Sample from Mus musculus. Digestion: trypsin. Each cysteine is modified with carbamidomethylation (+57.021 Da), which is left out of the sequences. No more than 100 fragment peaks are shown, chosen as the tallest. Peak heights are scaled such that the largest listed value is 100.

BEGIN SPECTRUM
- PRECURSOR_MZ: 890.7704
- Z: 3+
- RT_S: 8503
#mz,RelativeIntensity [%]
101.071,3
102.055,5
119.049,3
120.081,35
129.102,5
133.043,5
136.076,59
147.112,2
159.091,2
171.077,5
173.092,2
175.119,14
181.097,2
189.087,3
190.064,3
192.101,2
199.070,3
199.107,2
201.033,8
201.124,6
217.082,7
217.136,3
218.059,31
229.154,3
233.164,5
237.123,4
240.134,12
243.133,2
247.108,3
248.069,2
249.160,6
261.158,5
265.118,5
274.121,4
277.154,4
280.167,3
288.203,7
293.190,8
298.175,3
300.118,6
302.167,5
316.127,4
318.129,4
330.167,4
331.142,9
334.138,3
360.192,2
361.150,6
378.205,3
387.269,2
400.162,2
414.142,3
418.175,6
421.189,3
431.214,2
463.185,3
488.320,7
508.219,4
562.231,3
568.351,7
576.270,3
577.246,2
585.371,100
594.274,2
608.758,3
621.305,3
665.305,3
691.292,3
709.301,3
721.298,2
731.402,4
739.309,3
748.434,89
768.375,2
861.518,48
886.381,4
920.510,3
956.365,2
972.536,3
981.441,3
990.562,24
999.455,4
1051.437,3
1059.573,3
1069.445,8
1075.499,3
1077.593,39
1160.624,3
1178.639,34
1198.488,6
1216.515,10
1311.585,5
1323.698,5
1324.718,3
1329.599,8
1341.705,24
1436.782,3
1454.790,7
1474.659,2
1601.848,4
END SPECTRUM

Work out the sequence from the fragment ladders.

The precursor is at m/z 890.7704, its charge is 3+, and its neutral mass is 2669.289 Da.

y-ion series, C-terminus onward, starting at 19.018 (water plus a proton):
y1 175.119: +156.101 = R
y2 288.203: +113.084 = L/I
y3 387.269: +99.066 = V
y4 488.320: +101.051 = T
y5 585.371: +97.051 = P
y6 748.434: +163.063 = Y
y7 861.518: +113.084 = L/I
y8 990.562: +129.044 = E
y9 1077.593: +87.031 = S
y10 1178.639: +101.046 = T
y11 1341.705: +163.066 = Y
y12 1454.790: +113.085 = L/I
y13 1601.848: +147.058 = F
The gap from the last y ion to the whole peptide (MH+) is 1068.45, which corresponds to a gap that this step does not resolve

Stepping through the b ions from the N-terminus, beginning from a proton (1.007):
b2 218.059: +217.052 = a gap (could be C(+57.02) + G, in either order)
b3 331.142: +113.083 = L/I
b4 418.175: +87.033 = S
b6 562.231: +144.056 = a gap (could be G + S, in either order)
b7 709.301: +147.070 = F
b9 956.365: +247.064 = a gap (could be C(+57.02) + S, in either order)
b10 1069.445: +113.080 = L/I
b11 1216.515: +147.070 = F
b12 1329.599: +113.084 = L/I

Result: (217.052 Da)LS(144.056 Da)F(247.064 Da)LFLYTSELYPTVLR, incomplete where a mass is shown. L = Leu or Ile.

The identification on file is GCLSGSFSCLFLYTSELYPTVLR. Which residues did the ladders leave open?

217.052 Da is GC(cam), whose residues add up to 217.052.
144.056 Da is GS, whose residues add up to 144.053.
247.064 Da is SC(cam), whose residues add up to 247.063.
Calculated mass 2669.287 Da; observed 2669.289 Da.

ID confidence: 99%
Fragment ions:
102.055	Imm-E
120.081	Imm-F
133.043	Imm-C(cam)
136.076	Imm-Y
171.077	internal TS-H2O
175.119	y1
181.097	internal PT-H2O
189.087	internal TS
190.064	a2
199.070	internal SE-H2O
199.107	internal PT
201.124	internal LS
217.082	internal SE
218.059	b2
233.164	internal LF-CO
237.123	internal YT-CO
243.133	internal EL
247.108	internal YT-H2O
248.069	internal SC
249.160	internal LY-CO
261.158	internal LF
265.118	internal YT
274.121	internal CL
277.154	internal LY
280.167	internal PTV-H2O
288.203	y2
293.190	y5(2+)
298.175	internal PTV
300.118	internal TSE-H2O
318.129	internal TSE
330.167	internal SEL
331.142	b3
360.192	internal LYT-H2O
378.205	internal LYT
387.269	y3
400.162	b4-H2O
418.175	b4
421.189	internal CLF
431.214	internal TSEL
488.320	y4
508.219	internal FSCL
562.231	b6
568.351	y5-NH3
585.371	y5
691.292	b7-H2O
709.301	b7
731.402	y6-NH3
748.434	y6
861.518	y7
956.365	b9
990.562	y8
1051.437	b10-H2O
1059.573	y9-H2O
1069.445	b10
1077.593	y9
1160.624	y10-H2O
1178.639	y10
1216.515	b11
1311.585	b12-H2O
1323.698	y11-H2O
1329.599	b12
1341.705	y11
1436.782	y12-H2O
1454.790	y12
1474.659	b13-H2O
1601.848	y13